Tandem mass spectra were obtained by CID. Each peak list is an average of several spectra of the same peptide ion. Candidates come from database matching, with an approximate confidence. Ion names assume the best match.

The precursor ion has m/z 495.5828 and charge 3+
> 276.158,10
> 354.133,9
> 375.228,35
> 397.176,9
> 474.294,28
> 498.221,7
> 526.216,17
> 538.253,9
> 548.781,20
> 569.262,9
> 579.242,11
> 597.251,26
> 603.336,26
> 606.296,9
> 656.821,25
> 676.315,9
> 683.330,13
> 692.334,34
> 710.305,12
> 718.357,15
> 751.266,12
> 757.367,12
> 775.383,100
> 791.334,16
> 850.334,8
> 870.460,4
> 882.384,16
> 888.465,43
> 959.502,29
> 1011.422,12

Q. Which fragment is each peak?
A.
y(2) 276.158
y(3) 375.228
y(4) 474.294
y(5) 603.336
y(6) 718.357
y(7) 775.383
y(8) 888.465
y(9) 959.502
y(10)(2+) 548.781
y(11)(2+) 606.296
y(12)(2+) 656.821
y(13)(2+) 692.334
b(5) 526.216
b(6) 597.251
b(9) 882.384
b(10) 1011.422
y(7)-H2O 757.367
y(8)-H2O 870.460
y(13)-H2O(2+) 683.330
b(6)-H2O 579.242
a(5) 498.221
a(6) 569.262
int TDH 354.133

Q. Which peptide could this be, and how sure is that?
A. TATDHAIGDEVVTR, probability 99%

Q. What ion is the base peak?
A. The signal at m/z 775.383 corresponds to y(7), namely the last 7 residues (GDEVVTR), charge 1+.

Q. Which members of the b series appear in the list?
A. b5, b6, b9 and b10.

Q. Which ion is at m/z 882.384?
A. It is b(9) at m/z 882.384: the first 9 residues (TATDHAIGD), charge 1+.

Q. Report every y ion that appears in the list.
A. y2, y3, y4, y5, y6, y7, y8, y9, y10, y11, y12 and y13.